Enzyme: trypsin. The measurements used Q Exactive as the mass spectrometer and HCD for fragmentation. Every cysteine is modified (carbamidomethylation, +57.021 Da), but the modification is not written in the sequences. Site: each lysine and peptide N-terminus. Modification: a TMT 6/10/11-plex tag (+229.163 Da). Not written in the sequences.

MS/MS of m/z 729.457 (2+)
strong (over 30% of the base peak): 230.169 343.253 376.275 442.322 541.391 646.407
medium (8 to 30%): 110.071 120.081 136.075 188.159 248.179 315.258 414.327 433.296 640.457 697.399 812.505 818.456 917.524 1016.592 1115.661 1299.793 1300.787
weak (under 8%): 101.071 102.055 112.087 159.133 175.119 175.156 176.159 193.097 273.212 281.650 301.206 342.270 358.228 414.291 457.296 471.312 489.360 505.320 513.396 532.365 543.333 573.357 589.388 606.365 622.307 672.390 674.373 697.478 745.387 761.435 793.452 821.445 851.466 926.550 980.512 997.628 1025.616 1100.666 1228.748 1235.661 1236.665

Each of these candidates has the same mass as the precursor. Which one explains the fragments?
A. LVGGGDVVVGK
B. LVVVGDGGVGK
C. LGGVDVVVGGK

Option B, LVVVGDGGVGK. Matches among the b and y ions: 9 for A, 18 for B and 7 for C.

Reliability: 0.99
Annotation:
intact tag 230.17
a1 315.26
b1 343.25
y1 376.28
a2 414.33
y2 433.30
b2 442.32
a3 513.40
y3 532.37
b3 541.39
y4 589.39
b4 640.46
y5 646.41
b5 697.48
y6 761.44
b6 812.51
y7 818.46
y8 917.52
b8 926.55
a9 997.63
y9 1016.59
b9 1025.62
y10 1115.66